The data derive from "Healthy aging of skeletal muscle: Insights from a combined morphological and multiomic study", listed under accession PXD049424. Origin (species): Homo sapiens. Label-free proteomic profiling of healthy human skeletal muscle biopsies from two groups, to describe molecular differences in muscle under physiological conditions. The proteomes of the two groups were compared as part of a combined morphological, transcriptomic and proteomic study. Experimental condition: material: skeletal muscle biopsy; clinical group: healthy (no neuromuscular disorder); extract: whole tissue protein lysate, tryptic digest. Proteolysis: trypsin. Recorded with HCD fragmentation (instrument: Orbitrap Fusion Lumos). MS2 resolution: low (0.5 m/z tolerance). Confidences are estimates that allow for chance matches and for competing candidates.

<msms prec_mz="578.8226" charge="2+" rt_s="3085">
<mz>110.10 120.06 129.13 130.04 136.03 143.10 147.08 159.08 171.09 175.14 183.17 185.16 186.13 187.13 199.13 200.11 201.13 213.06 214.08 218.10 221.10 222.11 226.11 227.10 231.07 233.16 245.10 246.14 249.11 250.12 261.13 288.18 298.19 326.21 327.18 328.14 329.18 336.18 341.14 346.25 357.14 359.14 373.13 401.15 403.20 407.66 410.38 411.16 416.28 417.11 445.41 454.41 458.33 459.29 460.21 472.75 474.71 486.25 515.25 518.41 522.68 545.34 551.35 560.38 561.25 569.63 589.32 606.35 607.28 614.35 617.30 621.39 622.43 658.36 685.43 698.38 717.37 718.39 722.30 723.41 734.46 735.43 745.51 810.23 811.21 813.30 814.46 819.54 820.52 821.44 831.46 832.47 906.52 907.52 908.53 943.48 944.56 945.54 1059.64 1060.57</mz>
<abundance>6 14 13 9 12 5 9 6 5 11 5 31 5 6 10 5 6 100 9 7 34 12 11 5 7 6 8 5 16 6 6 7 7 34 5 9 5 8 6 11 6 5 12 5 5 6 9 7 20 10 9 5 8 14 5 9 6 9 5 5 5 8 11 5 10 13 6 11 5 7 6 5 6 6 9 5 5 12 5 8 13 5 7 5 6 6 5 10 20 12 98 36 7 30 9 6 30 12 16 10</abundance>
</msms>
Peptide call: PDLPQFLQAK - uncertain; or PDLPQFIQAK - uncertain
Mass alone cannot separate the I and L versions.
Measured neutral mass: 1155.631 Da
Explained peaks (first sequence):
* 213.06 = b2
* 831.46 = y7
* 832.47 = y7 13C
* 326.21 = b3
* 185.16 = a2
* 944.56 = y8
* 416.28 = y7(2+)
* 1059.64 = y9
* 120.06 = Imm-F
* 459.29 = y4
* 734.46 = y6
* 129.13 = y1-H2O
* 945.54 = y8 13C
* 606.35 = y5
* 346.25 = y3
* 551.35 = b5
* 1060.57 = y9 13C
* 472.75 = y8(2+)
* 328.14 = y3-H2O
* 147.08 = y1
* 298.19 = a3
* 218.10 = y2
* 589.32 = y5-NH3
* 201.13 = y2-NH3
* 717.37 = y6-NH3
* 735.43 = y6 13C
* 698.38 = b6
* 460.21 = y4 13C
* 607.28 = y5 13C